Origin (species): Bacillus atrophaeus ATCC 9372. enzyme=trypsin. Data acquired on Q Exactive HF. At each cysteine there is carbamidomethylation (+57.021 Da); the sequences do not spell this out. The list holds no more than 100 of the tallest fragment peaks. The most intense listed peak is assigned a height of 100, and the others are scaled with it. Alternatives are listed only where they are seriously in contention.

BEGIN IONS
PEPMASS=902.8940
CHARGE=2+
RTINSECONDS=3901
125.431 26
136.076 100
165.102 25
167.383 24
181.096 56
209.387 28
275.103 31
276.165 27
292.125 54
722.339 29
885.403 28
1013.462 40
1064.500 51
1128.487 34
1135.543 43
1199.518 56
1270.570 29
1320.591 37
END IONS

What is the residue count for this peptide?
Number of residues: 15.

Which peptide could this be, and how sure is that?
YQENAADQYGM[+15.9949]ELTR
ID confidence: secure, 99%

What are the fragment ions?
136.076: Y immonium; 275.103: b2-NH3; 276.165: y2; 292.125: b2; 722.339: y6; 885.403: y7; 1013.462: y8; 1128.487: y9; 1199.518: y10; 1270.570: y11

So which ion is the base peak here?
The annotation at m/z 136.076 is Y immonium, which stands for the immonium ion of tyrosine.

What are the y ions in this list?
y2, y6, y7, y8, y9, y10 and y11.